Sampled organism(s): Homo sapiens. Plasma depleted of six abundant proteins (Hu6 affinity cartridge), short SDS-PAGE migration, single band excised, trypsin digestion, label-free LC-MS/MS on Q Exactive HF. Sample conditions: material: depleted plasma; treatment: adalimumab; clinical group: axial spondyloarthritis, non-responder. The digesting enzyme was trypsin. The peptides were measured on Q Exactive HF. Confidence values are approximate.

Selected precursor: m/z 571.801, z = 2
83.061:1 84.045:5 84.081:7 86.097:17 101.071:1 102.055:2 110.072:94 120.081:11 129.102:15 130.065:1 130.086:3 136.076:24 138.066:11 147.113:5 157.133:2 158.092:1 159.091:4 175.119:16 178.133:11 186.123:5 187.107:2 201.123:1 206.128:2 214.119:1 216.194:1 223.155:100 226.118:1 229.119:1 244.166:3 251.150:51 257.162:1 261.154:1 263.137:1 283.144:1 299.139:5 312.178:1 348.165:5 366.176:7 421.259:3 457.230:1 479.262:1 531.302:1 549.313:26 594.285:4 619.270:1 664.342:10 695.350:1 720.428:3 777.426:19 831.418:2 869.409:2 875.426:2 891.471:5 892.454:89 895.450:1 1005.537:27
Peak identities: 175.12 [y_1 +R], 421.26 [y_3 +FV], 549.31 [y_4 +Q], 664.34 [y_5 +D], 777.43 [y_6 +I], 892.45 [y_7 +N[+0.9840]], 1005.54 [y_8 +I], 251.15 [b_2 +HI], 366.18 [b_3 +N[+0.9840]], 479.26 [b_4 +I], 594.29 [b_5 +D], 869.41 [b_7 +QF], 158.09 [y_1-NH3], 257.16 [y_2-NH3], 531.30 [y_4-H2O], 875.43 [y_7-NH3], 348.17 [b_3-H2O], 223.16 [a_2], 201.12 [int IN[+0.9840]-CO], 229.12 [int IN[+0.9840]], 457.23 [int IN[+0.9840]ID], 84.05 [immonium Q-NH3], 86.10 [immonium L/I], 101.07 [immonium Q], 110.07 [immonium H], 120.08 [immonium F]
Shortlist:
- HIN[+0.9840]IDQFVR [99%]
PTMs: deamidation on N3
Calculated mass: 1141.5880 Da
Explained intensity: 80%
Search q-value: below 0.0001